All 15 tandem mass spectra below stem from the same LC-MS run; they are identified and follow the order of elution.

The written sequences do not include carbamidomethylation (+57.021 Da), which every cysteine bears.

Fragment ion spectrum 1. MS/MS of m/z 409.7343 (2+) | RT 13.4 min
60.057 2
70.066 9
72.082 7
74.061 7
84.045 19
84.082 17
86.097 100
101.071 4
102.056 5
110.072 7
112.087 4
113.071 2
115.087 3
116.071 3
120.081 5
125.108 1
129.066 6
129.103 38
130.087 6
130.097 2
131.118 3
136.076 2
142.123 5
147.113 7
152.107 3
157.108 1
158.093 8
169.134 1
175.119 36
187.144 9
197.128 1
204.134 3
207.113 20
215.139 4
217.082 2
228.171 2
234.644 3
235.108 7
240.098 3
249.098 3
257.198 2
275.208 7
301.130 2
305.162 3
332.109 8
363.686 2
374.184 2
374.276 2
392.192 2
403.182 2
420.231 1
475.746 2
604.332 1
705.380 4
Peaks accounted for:
147.11  y1
275.21  y2
374.28  y3
604.33  y5
705.38  y6
215.14  b2
129.10  y1-18
130.09  y1-17
257.20  y2-18
197.13  b2-18
187.14  a2
332.11  int(TDD)
72.08  imm(V)
74.06  imm(T)
84.08  imm(K-17)
86.10  imm(L/I)
Leading candidate: LTDDVKK (secure, 99%)
PTMs: none
Chemical formula: C35H63N9O13
Precursor error: -0.6 ppm
Order taken from the database: none

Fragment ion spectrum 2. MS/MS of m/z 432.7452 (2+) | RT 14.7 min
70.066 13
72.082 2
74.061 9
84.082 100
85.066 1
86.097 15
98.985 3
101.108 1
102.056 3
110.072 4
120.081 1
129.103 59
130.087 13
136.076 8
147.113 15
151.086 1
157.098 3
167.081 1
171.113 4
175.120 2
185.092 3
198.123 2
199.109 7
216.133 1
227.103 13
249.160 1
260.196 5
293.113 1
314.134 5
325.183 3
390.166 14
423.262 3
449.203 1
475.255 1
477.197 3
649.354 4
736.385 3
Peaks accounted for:
147.11  y1
260.20  y2
423.26  y3
649.35  y5
325.18  y5^2
736.39  y6
216.13  b2
129.10  y1-18
130.09  y1-17
198.12  b2-18
199.11  b2-17
101.11  a1
314.13  int(SPE)
390.17  int(PEY)
477.20  int(SPEY)
70.07  imm(P)
84.08  imm(K-17)
86.10  imm(L/I)
102.06  imm(E)
136.08  imm(Y)
Leading candidate: KSPEYLK (secure, 99%)
PTMs: none
Chemical formula: C40H65N9O12
Precursor error: +0.7 ppm
Order taken from the database: P3-E4

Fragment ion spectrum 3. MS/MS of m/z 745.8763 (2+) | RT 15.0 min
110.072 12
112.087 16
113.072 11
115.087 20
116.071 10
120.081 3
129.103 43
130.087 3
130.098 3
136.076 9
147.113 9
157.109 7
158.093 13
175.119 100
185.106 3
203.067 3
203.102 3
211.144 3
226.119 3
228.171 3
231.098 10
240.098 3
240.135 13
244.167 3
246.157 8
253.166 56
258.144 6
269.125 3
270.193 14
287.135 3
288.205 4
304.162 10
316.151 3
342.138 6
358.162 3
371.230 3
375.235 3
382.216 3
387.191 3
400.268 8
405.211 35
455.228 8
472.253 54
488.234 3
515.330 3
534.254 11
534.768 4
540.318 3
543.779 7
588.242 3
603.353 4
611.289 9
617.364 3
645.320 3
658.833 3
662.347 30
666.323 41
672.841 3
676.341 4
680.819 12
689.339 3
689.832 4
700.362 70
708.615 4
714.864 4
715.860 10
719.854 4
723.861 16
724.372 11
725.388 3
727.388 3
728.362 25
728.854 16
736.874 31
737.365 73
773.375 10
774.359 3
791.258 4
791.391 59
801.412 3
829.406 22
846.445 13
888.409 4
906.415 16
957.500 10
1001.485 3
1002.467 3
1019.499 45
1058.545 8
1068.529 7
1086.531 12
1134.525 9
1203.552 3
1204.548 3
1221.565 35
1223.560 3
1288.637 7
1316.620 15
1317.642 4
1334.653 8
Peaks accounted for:
175.12  y1
304.16  y2
405.21  y3
534.25  y4
662.35  y5
791.39  y6
906.42  y7
1019.50  y8
1134.53  y9
1221.57  y10
611.29  y10^2
689.34  y11^2
270.19  b2
472.25  b4
700.36  b6
829.41  b7
957.50  b8
1086.53  b9
543.78  b9^2
1316.62  b11
157.11  y1-18
158.09  y1-17
287.14  y2-17
645.32  y5-17
773.38  y6-18
774.36  y6-17
387.19  y6-18^2
888.41  y7-18
1001.49  y8-18
1002.47  y8-17
1203.55  y10-18
1204.55  y10-17
680.82  y11-17^2
253.17  b2-17
455.23  b4-17
1068.53  b9-18
534.77  b9-18^2
801.41  a7
1058.55  a9
1288.64  a11
736.87  precursor-18^2
737.37  precursor-17^2
203.07  int(SD)
203.10  int(ET-28)
231.10  int(ET)
240.14  int(EK-18)
258.14  int(EK)
316.15  int(SDL)
358.16  int(LDE)
488.23  int(EKET)
112.09  imm(R-17)
Leading candidate: LRSDLDEKETER (secure, 99%)
PTMs: none
Chemical formula: C60H103N19O25
Precursor error: +0.5 ppm
Order taken from the database: none

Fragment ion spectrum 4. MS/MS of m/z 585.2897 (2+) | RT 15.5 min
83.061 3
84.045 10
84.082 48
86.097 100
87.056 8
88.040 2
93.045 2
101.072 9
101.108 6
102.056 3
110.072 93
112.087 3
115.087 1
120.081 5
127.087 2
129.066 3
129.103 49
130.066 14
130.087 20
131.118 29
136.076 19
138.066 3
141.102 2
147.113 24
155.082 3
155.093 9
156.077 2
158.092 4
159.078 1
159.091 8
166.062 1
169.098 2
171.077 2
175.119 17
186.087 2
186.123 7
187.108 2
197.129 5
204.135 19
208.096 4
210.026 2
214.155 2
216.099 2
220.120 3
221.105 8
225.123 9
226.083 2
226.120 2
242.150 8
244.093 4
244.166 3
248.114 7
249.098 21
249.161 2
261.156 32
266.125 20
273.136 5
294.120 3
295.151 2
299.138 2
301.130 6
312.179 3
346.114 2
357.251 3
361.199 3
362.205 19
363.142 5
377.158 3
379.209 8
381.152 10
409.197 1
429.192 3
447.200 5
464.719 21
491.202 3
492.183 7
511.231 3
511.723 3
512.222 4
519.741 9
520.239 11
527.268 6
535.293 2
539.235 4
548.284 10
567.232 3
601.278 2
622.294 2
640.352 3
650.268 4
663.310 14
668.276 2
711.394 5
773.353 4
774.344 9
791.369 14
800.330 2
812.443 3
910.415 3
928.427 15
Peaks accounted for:
175.12  y1
791.37  y8
928.43  y9
464.72  y9^2
242.15  b2
379.21  b3
158.09  y1-17
773.35  y8-18
774.34  y8-17
910.42  y9-18
225.12  b2-17
361.20  b3-18
101.07  a1
214.16  a2
84.05  imm(Q-17)
86.10  imm(L/I)
87.06  imm(N)
110.07  imm(H)
112.09  imm(R-17)
Leading candidate: QLHSSPGNSSR (probable, 90%)
PTMs: none
Chemical formula: C46H76N18O18
Precursor error: +5.4 ppm
Order taken from the database: Q1-L2, S4-S10

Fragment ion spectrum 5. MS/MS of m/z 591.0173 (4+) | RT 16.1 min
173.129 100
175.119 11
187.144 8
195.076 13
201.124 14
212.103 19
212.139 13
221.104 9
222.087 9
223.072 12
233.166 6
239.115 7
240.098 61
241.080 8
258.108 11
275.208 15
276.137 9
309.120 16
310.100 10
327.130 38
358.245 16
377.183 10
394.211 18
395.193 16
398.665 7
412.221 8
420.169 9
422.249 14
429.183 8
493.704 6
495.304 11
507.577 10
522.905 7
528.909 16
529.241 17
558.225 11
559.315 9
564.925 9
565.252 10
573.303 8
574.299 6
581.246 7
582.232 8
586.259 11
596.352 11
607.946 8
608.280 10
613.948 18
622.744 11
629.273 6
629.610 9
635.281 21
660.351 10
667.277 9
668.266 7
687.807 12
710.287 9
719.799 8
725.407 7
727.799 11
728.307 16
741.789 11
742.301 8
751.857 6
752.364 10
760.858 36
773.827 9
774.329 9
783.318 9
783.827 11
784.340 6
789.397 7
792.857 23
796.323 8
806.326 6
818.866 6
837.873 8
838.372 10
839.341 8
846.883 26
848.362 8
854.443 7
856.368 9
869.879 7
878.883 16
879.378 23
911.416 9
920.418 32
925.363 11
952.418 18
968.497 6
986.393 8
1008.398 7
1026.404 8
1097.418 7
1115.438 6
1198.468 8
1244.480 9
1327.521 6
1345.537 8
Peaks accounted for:
275.21  y2
660.35  y5
789.40  y6
792.86  y12^2
528.91  y12^3
878.88  y14^2
586.26  y14^3
952.42  y15^2
635.28  y15^3
258.11  b2
358.25  y3-64
495.30  y4-64
596.35  y5-64
854.44  y7-64
760.86  y12-64^2
784.34  y12-17^2
846.88  y14-64^2
869.88  y14-18^2
920.42  y15-64^2
240.10  b2-18
241.08  b2-17
327.13  b3-18
529.24  y12^3+i
879.38  y14^2+i
Leading candidate: EQSIFGDHRDEEEETHM[+15.9949]KK (probable, 90%)
PTMs: oxidation on M17
Chemical formula: C97H149N29O38S
Precursor error: +2.6 ppm
Order taken from the database: E1-Q2, S3-I4, G6-D7, H8-E13, T15-M17

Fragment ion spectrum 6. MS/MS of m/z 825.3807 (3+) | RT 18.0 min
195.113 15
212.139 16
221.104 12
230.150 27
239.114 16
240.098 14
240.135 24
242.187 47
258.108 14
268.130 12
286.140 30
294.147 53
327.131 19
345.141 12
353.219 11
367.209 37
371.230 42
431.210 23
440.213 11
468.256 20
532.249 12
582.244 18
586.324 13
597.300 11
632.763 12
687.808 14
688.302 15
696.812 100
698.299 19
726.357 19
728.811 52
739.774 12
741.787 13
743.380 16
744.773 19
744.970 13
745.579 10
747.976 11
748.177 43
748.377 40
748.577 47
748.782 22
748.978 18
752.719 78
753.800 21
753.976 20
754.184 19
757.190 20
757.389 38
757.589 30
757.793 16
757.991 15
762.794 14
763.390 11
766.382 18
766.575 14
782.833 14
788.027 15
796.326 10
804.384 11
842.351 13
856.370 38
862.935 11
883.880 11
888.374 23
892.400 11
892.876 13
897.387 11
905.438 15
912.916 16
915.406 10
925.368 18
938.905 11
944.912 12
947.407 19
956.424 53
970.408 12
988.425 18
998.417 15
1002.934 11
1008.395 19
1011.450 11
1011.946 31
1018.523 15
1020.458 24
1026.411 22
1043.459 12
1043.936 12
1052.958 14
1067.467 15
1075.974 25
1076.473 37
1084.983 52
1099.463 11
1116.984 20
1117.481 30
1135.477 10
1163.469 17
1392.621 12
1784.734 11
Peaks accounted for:
294.15  y2
431.21  y3
532.25  y4
1163.47  y9
728.81  y11^2
888.37  y14^2
944.91  y15^2
988.43  y16^2
1116.98  y18^2
242.19  b2
371.23  b3
586.32  b5
1018.52  b9
230.15  y2-64
367.21  y3-64
468.26  y4-64
597.30  y5-64
1099.46  y9-64
1392.62  y11-64
696.81  y11-64^2
856.37  y14-64^2
912.92  y15-64^2
956.42  y16-64^2
1043.46  y17-18^2
1043.94  y17-17^2
1084.98  y18-64^2
353.22  b3-18
1117.48  y18^2+i
Leading candidate: LKEQSIFGDHRDEEEETHM[+15.9949]K (secure, 99%)
PTMs: oxidation on M19
Chemical formula: C103H160N30O39S
Precursor error: +0.9 ppm
Order taken from the database: L1-K2, F7-D9, H10-R11, D12-E16, M19-K20

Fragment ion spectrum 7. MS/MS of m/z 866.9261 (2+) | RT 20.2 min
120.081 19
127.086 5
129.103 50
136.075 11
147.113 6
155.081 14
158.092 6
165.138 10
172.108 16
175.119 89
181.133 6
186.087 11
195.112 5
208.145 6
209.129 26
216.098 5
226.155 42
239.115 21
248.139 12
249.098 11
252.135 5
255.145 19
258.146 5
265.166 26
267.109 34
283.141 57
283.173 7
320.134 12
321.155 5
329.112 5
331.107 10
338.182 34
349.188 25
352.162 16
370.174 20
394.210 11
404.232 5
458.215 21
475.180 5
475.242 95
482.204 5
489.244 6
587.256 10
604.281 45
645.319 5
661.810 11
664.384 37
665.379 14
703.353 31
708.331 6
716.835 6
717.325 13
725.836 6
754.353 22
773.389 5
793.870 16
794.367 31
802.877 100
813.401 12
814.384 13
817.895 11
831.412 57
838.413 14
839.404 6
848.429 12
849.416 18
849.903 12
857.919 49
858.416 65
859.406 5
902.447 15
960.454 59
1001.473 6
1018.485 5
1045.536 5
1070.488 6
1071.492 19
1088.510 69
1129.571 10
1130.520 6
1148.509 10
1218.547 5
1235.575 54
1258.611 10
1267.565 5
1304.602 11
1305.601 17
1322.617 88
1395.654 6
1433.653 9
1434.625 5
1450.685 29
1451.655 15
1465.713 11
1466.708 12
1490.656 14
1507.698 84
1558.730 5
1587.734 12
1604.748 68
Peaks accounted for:
175.12  y1
338.18  y2
475.24  y3
604.28  y4
703.35  y5
831.41  y6
960.45  y7
1088.51  y8
1235.58  y9
1322.62  y10
661.81  y10^2
1450.69  y11
725.84  y11^2
1507.70  y12
754.35  y12^2
1604.75  y13
802.88  y13^2
226.16  b2
283.17  b3
773.39  b7
902.45  b8
1129.57  b10
1258.61  b11
1395.65  b12
1558.73  b13
158.09  y1-17
321.16  y2-17
458.22  y3-17
587.26  y4-17
813.40  y6-18
814.38  y6-17
1070.49  y8-18
1071.49  y8-17
1218.55  y9-17
1304.60  y10-18
1305.60  y10-17
1433.65  y11-17
716.84  y11-18^2
717.33  y11-17^2
1490.66  y12-17
1587.73  y13-17
793.87  y13-18^2
794.37  y13-17^2
208.15  b2-18
209.13  b2-17
265.17  b3-18
394.21  b4-17
857.92  precursor-18^2
858.42  precursor-17^2
127.09  int(PG-28)
155.08  int(PG)
186.09  int(GQ)
216.10  int(QS)
239.12  int(EH-28)
249.10  int(EH-18)
267.11  int(EH)
283.14  int(PGQ)
370.17  int(PGQS)
120.08  imm(F)
136.08  imm(Y)
Leading candidate: KPGQSFQEQVEHYR (secure, 99%)
PTMs: none
Chemical formula: C76H113N23O24
Precursor error: +2.7 ppm
Order taken from the database: none

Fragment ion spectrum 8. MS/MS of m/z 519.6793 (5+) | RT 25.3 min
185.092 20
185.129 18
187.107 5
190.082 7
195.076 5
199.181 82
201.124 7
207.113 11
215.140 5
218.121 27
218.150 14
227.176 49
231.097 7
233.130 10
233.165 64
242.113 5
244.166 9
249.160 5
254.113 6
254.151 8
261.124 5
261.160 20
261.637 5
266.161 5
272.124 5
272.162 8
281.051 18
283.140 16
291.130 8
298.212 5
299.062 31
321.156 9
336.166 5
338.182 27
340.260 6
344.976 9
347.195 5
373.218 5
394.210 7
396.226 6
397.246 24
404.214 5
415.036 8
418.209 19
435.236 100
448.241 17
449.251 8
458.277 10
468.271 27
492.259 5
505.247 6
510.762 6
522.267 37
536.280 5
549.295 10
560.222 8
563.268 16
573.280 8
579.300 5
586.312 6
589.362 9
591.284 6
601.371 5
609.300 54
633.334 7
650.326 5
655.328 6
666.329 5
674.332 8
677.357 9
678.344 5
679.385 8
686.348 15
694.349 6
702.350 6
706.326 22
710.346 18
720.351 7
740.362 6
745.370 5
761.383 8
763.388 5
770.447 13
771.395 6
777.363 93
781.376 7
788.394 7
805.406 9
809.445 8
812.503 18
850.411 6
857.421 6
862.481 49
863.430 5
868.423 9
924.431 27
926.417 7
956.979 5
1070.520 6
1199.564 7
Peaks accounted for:
338.18  y2
435.24  y3
218.12  y3^2
522.27  y4
261.64  y4^2
609.30  y5
710.35  y6
868.42  y8
1070.52  y10
1199.56  y11
956.98  y17^2
227.18  b2
340.26  b3
321.16  y2-17
418.21  y3-17
591.28  y5-18
850.41  y8-18
655.33  y12-18^2
199.18  a2
254.11  int(SPS-18)
254.15  int(IAS-18)
272.12  int(SPS)
272.16  int(IAS)
298.21  int(LIA)
336.17  int(PTH)
449.25  int(PTHI)
586.31  int(PTHIH)
633.33  int(PSPTHI)
Leading candidate: ILIASPSPTHIHKETTSATSSPYR (secure, 99%)
PTMs: none
Chemical formula: C114H184N32O37
Precursor error: +3.9 ppm
Order taken from the database: A4-S7, P8-K13, S17-A18, Y23-R24

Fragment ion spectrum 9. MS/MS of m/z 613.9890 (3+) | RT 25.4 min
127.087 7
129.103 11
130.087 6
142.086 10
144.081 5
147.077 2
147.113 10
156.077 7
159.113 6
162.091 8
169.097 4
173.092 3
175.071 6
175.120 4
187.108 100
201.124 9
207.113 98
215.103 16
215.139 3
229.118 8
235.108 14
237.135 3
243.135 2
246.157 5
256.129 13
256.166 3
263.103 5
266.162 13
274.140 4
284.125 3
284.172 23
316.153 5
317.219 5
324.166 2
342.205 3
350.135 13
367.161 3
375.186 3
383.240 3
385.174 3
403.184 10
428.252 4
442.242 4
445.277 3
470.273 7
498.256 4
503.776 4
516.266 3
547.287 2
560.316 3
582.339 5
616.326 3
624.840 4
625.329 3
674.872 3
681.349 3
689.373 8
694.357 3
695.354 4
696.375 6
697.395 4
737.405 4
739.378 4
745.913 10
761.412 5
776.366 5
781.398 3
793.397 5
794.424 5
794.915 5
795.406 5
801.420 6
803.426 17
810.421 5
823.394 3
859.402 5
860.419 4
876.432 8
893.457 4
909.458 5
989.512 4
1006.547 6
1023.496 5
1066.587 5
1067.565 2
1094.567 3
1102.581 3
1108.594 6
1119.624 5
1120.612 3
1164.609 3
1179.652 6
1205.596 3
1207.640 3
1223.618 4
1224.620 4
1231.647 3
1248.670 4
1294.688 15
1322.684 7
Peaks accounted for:
147.11  y1
284.17  y2
383.24  y3
470.27  y4
697.40  y6
1067.57  y11
1164.61  y12
689.37  y14^2
745.91  y15^2
803.43  y16^2
235.11  b2
350.14  b3
129.10  y1-18
130.09  y1-17
266.16  y2-18
737.41  y15-17^2
794.42  y16-18^2
794.92  y16-17^2
207.11  a2
324.17  int(SVH)
442.24  int(DLGR)
Leading candidate: SFDLGRPGGAGQNISVHK (secure, 99%)
PTMs: none
Chemical formula: C79H126N26O25
Precursor error: +3.5 ppm
Order taken from the database: S1-F2, G5-R6, G8-Q12, N13-I14
Apparently also in the isolation window: EATTEFSVDAR, charge 2, m/z 613.29; its peaks: y1 175.12, y2 246.16, b4 403.18, y5 547.29, y6 694.36, y7 823.39

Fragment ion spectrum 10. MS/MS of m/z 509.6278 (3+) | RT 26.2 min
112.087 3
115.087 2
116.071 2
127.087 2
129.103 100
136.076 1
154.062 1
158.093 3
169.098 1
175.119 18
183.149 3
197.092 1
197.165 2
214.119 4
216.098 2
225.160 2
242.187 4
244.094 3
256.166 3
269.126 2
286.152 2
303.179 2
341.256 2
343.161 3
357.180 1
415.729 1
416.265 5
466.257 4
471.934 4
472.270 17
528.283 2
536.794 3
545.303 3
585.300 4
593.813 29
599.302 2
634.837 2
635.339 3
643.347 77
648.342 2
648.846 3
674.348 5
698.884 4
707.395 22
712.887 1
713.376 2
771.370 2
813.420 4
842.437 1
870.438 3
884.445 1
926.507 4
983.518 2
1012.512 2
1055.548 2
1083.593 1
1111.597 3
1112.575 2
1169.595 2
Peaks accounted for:
175.12  y1
303.18  y2
416.27  y3
545.30  y4
674.35  y5
415.73  y6^2
472.27  y7^2
536.79  y8^2
593.81  y9^2
643.35  y10^2
707.40  y11^2
471.93  y11^3
242.19  b2
341.26  b3
158.09  y1-17
286.15  y2-17
528.28  y4-17
813.42  y6-17
926.51  y7-17
1055.55  y8-17
1169.60  y9-17
585.30  y9-17^2
634.84  y10-17^2
698.88  y11-17^2
225.16  b2-17
214.12  int(VN)
216.10  int(NE-28)
244.09  int(NE)
343.16  int(VNE)
357.18  int(NEL)
112.09  imm(R-17)
635.34  y10-17^2+i
Leading candidate: LKVNELREELQR (secure, 99%)
PTMs: none
Chemical formula: C65H115N21O21
Precursor error: +2.6 ppm
Order taken from the database: none

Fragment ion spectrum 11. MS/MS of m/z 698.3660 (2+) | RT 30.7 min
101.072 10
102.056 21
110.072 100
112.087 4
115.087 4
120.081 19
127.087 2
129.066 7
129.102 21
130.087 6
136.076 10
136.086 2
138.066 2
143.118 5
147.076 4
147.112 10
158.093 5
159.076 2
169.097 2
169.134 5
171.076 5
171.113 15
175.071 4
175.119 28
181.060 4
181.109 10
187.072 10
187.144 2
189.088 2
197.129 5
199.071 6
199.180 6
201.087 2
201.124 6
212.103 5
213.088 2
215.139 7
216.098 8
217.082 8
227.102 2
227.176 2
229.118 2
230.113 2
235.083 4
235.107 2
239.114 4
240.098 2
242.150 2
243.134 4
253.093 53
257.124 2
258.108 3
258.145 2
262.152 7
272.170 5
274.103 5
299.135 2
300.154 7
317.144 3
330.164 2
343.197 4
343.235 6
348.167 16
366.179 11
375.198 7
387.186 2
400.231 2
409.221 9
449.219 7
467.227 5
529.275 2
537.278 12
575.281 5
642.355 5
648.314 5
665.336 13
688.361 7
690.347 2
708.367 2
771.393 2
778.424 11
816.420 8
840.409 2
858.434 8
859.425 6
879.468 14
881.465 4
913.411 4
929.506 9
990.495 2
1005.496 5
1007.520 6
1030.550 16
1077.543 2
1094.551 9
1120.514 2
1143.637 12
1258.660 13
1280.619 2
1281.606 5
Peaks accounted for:
175.12  y1
375.20  y3
575.28  y5
688.36  y6
816.42  y7
929.51  y8
1030.55  y9
1143.64  y10
1258.66  y11
253.09  b2
366.18  b3
467.23  b4
708.37  b6
158.09  y1-17
235.08  b2-18
348.17  b3-18
449.22  b4-18
187.14  int(IT-28)
197.13  int(IT-18)
201.09  int(AE)
201.12  int(DI-28)
215.14  int(IT)
229.12  int(DI)
242.15  int(LQ)
330.16  int(DIT)
343.20  int(TLQ)
101.07  imm(Q)
102.06  imm(E)
110.07  imm(H)
112.09  imm(R-17)
Leading candidate: HDITLQLAEAER (secure, 99%)
PTMs: none
Chemical formula: C59H98N18O21
Precursor error: +1.5 ppm
Order taken from the database: A8-E9, A10-E11
Apparently also in the isolation window: LGESQTLQQFSR, charge 2, m/z 697.36; its peaks: b2 171.11, y2 262.15, b3 300.15, b4 387.19, y3 409.22, y4 537.28, y5 665.34, y6 778.42, y7 879.47, y11 1280.62

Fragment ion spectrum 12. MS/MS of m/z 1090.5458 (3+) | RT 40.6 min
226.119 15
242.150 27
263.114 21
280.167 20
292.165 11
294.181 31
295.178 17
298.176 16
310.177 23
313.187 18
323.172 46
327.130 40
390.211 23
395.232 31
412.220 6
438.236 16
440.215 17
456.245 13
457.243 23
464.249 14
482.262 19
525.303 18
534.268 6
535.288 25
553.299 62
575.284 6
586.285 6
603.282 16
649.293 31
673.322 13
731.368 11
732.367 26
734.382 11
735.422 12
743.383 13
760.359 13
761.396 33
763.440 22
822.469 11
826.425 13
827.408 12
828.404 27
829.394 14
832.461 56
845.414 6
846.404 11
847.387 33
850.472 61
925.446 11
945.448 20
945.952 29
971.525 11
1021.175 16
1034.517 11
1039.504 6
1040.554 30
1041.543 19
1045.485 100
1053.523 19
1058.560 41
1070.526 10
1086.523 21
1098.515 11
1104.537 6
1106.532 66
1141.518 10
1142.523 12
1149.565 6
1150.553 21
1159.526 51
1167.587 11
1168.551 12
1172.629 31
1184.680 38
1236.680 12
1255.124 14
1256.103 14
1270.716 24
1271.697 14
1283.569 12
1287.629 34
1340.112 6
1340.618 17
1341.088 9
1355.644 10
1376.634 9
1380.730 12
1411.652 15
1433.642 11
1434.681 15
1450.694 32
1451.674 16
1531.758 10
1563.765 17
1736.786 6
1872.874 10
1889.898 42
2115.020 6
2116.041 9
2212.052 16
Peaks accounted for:
310.18  y2
457.24  y3
586.29  y4
673.32  y5
760.36  y6
847.39  y7
1045.49  y9
1159.53  y10
1287.63  y11
1450.69  y12
1563.77  y13
1889.90  y16
945.45  y16^2
2115.02  y18
2212.05  y19
1106.53  y19^2
1255.12  y22^2
1021.18  y28^3
761.40  b8
971.53  b10
1058.56  b11
1380.73  b14
292.17  y2-18
440.22  y3-17
1141.52  y10-18
1142.52  y10-17
1433.64  y12-17
1872.87  y16-17
743.38  b8-18
1040.55  b11-18
845.41  b17-17^2
1104.54  b21-17^2
280.17  int(PVT-18)
294.18  int(PPV)
298.18  int(PVT)
323.17  int(PPQ)
327.13  int(PND)
395.23  int(PPVT)
456.25  int(PVTSA)
482.26  int(PPVTS)
534.27  int(PPQPN)
553.30  int(PPVTSA)
603.28  int(PNDLY)
649.29  int(PPQPND)
945.95  y16^2+i
2116.04  y18+i
Leading candidate: AHPPVTSAPLSPPQPNDLYKNPTSSSEFYK (secure, 99%)
PTMs: none
Chemical formula: C148H221N37O47
Precursor error: +3.5 ppm
Order taken from the database: A1-H2, P3-A8, P9-L10, P13-Q14, P15-D17, P22-T23, Y29-K30

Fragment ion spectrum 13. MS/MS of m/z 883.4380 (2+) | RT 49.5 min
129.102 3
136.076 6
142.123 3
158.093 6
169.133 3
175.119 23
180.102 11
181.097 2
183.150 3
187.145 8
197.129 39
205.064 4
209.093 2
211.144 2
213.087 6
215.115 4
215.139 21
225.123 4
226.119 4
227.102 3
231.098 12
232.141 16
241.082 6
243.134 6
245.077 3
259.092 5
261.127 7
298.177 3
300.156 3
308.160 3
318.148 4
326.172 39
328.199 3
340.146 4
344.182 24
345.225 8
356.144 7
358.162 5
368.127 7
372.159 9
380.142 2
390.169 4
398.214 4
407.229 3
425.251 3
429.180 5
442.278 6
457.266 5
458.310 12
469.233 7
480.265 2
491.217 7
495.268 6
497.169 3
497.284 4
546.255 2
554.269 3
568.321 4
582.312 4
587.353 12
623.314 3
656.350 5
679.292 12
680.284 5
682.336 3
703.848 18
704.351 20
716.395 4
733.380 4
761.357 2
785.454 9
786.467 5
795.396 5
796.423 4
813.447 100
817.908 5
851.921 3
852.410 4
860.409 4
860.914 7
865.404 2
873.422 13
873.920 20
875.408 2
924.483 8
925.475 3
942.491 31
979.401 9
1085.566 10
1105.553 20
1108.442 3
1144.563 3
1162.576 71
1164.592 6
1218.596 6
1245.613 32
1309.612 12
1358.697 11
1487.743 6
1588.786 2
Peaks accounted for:
175.12  y1
232.14  y2
345.23  y3
458.31  y4
587.35  y5
716.40  y6
813.45  y7
407.23  y7^2
942.49  y8
1105.55  y9
1162.58  y10
1309.61  y11
215.14  b2
344.18  b3
457.27  b4
158.09  y1-17
215.12  y2-17
328.20  y3-17
796.42  y7-17
924.48  y8-18
1144.56  y10-18
1245.61  y11-64
1358.70  y12-64
1487.74  y13-64
1588.79  y14-64
197.13  b2-18
326.17  b3-18
187.15  a2
205.06  int(M[+15.9949]G)
209.09  int(EP-18)
213.09  int(TE-18)
225.12  int(EL-18)
227.10  int(EP)
231.10  int(TE)
241.08  int(EE-18)
243.13  int(EL)
259.09  int(EE)
261.13  int(LM[+15.9949])
318.15  int(LM[+15.9949]G)
356.14  int(EPE)
368.13  int(M[+15.9949]GY)
372.16  int(ELM[+15.9949]-18)
390.17  int(ELM[+15.9949])
469.23  int(PEEL)
491.22  int(TELM[+15.9949])
497.17  int(M[+15.9949]GYE)
582.31  int(PEELL)
136.08  imm(Y)
Leading candidate: ITELM[+15.9949]GYEPEELLGR (secure, 99%)
PTMs: oxidation on M5
Chemical formula: C77H124N18O27S
Precursor error: +0.6 ppm
Order taken from the database: I1-T2

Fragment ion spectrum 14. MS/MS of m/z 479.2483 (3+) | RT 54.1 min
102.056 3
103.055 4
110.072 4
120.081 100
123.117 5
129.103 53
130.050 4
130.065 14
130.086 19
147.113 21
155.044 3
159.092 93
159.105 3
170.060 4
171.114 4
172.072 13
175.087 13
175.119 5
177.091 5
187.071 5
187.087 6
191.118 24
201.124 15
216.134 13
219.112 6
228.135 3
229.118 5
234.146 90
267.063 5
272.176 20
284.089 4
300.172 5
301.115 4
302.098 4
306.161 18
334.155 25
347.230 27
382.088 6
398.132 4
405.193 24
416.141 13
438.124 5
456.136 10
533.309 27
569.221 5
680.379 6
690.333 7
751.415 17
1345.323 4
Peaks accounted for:
147.11  y1
234.15  y2
347.23  y3
533.31  y4
680.38  y5
751.42  y6
172.07  b2
301.12  b3
416.14  b4
129.10  y1-18
130.09  y1-17
216.13  y2-18
155.04  b2-17
284.09  b3-17
398.13  b4-18
569.22  b6-17
171.11  int(LG)
187.07  int(GE)
191.12  int(AF-28)
201.12  int(IS)
219.11  int(AF)
228.14  int(GVA)
229.12  int(DL)
272.18  int(WI-28)
300.17  int(WI)
302.10  int(GED)
306.16  int(FW-28)
334.16  int(FW)
405.19  int(AFW)
102.06  imm(E)
120.08  imm(F)
159.09  imm(W)
Leading candidate: NGEDLGVAFWISK (secure, 99%)
PTMs: none
Chemical formula: C66H98N16O20
Precursor error: +6.1 ppm
Order taken from the database: N1-G2, L5-V7

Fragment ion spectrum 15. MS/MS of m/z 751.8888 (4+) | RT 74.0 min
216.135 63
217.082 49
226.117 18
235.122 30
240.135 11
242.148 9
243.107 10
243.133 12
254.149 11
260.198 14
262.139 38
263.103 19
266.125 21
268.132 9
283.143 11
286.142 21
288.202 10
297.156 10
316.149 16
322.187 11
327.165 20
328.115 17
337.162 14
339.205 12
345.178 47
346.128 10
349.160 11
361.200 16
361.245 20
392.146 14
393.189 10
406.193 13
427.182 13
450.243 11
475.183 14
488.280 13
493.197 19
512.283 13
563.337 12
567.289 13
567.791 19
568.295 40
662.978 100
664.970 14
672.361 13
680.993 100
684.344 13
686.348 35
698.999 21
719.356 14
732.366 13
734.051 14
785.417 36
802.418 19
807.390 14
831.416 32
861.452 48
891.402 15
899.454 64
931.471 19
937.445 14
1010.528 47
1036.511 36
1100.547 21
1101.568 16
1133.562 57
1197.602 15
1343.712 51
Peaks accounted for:
262.14  y2
512.28  y4
686.35  y6
785.42  y7
899.45  y8
1036.51  y9
1133.56  y10
567.29  y10^2
1343.71  y12
672.36  y12^2
861.45  y15^2
216.14  b2
345.18  b3
807.39  b7
831.42  b14^2
327.17  b3-18
1101.57  b19-18^2
316.15  int(SEV)
322.19  int(LAH)
328.12  int(ESE-18)
337.16  int(AHQ)
339.21  int(QLP)
346.13  int(ESE)
349.16  int(PHN)
450.24  int(LAHQ)
Leading candidate: SKESEVFYELAHQLPLPHNVSSHLDK (probable, 90%)
PTMs: none
Chemical formula: C135H206N36O42
Precursor error: +5.7 ppm
Order taken from the database: S1-K2, S4-F7, Y8-A11, H12-L14, P15-L16, H23-L24, D25-K26

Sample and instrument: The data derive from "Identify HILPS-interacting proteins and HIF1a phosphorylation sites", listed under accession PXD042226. The analysed material came from Homo sapiens. Sample conditions: material: in vitro kinase reaction (recombinant GST-HIF1a); treatment: kinase: PLK1 T210D (active). Digestion was done with trypsin. Which instrument and fragmentation? Q Exactive and HCD.